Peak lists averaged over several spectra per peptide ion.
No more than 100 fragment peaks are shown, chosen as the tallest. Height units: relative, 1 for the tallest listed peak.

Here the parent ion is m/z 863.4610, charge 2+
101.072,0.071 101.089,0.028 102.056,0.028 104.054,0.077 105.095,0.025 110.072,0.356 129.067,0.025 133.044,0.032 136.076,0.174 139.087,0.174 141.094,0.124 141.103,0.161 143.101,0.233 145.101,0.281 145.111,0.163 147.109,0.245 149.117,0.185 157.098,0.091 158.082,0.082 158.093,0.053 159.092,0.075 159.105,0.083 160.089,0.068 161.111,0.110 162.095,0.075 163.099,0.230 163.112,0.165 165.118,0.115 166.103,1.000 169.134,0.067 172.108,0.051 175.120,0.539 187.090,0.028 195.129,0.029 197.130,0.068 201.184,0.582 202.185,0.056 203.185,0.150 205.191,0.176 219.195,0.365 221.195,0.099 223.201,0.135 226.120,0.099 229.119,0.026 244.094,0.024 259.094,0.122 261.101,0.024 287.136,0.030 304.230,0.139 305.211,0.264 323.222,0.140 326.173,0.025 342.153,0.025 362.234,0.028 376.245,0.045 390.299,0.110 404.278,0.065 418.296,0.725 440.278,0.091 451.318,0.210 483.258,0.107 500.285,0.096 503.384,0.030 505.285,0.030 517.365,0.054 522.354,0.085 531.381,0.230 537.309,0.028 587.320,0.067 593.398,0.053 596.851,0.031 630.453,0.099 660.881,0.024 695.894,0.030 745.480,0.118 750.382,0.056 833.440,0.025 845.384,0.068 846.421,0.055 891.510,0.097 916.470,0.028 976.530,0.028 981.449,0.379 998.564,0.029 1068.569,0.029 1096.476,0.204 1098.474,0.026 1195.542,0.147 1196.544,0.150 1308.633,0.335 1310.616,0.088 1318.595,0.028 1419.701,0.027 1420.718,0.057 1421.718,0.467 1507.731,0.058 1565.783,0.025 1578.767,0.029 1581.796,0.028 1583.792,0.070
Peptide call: [+304.2054]-LLVDAC[+57.0215]YSPVER, 0.99
Chemical formula: C69[13C]7H124N19[15N]O23S
Explained intensity: 32%
Cleavages seen: 8 of 11
Protein: DNA-directed RNA polymerase subunit alpha (rpoA, P0A7Z4)
Protein's organism: Escherichia coli
Ions assigned: b1 418.296; y1 175.120; y8 981.449; y11 1308.633; tag ion 305.211; b2 531.381; y9 1096.476; immonium Y 136.076; y10 13C 1196.544; y10 1195.542; b4 745.480; a1 390.299; y4-NH3 483.258; b3 630.453; y4 500.285; y5 587.320; y6 750.382; y1-NH3 158.093; immonium C(cam) 133.044; a2 503.384; y2-NH3 287.136; immonium E 102.056; internal PVE 326.173

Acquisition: The sample is from Escherichia coli. For these spectra the fragmentation method was HCD.